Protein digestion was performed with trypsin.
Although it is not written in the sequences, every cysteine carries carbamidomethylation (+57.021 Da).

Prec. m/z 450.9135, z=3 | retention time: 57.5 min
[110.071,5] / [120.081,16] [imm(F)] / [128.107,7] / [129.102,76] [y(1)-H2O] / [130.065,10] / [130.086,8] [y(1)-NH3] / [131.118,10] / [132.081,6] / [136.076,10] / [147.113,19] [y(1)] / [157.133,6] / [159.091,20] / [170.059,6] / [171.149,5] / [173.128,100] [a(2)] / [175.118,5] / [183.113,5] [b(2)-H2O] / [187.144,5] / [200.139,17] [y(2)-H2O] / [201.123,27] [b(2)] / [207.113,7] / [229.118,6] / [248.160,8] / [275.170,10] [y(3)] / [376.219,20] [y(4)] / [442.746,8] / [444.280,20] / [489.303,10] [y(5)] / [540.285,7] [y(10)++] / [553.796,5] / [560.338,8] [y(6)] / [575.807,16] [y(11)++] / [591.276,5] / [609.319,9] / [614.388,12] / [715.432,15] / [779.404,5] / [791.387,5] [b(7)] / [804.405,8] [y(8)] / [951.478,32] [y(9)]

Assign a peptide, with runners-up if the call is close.
SIAKFDEALTGAK
Probability: 99%

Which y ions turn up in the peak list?
y1, y3, y4, y5, y6, y8, y9, y10 and y11.

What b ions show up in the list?
b2 and b7.

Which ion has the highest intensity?
The peak at m/z 173.128 belongs to a(2), i.e. the first 2 residues (SI), charge 1+, minus CO.